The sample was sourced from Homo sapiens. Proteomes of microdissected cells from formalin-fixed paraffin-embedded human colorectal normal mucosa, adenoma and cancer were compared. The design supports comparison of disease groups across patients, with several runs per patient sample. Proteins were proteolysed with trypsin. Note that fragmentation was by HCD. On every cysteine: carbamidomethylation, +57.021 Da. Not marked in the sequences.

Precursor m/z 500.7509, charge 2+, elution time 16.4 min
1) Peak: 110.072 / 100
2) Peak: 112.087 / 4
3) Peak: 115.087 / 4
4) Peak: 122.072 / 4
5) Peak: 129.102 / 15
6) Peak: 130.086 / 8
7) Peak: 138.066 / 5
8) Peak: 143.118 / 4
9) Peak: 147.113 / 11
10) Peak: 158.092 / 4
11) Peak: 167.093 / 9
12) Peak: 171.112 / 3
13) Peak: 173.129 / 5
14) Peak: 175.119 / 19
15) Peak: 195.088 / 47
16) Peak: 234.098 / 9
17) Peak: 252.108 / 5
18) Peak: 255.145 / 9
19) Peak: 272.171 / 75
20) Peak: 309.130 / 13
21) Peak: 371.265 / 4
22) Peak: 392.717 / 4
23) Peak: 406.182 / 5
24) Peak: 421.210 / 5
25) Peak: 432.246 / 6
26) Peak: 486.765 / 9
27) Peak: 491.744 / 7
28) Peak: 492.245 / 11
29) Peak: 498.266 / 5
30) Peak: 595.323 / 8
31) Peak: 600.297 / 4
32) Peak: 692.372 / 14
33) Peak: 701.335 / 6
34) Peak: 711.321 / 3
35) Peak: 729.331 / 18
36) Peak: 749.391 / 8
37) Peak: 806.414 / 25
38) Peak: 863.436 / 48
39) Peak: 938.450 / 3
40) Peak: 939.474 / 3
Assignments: 175.12 (y1) | 272.17 (y2) | 498.27 (y4) | 595.32 (y5) | 692.37 (y6) | 749.39 (y7) | 806.41 (y8) | 863.44 (y9) | 195.09 (b2) | 252.11 (b3) | 309.13 (b4) | 406.18 (b5) | 729.33 (b8) | 158.09 (y1-NH3) | 255.15 (y2-NH3) | 234.10 (b3-H2O) | 711.32 (b8-H2O) | 167.09 (a2) | 701.34 (a8) | 491.74 (precursor-H2O++) | 421.21 (int. PPPE) | 110.07 (imm. H) | 112.09 (imm. R-NH3)
What it could be:
* HGGGPPPEPR (very strong)
Mass error: -1.4 ppm
Intensity explained: 81%
Cleavages seen: 8 of 9
Neutral mass: 999.487 Da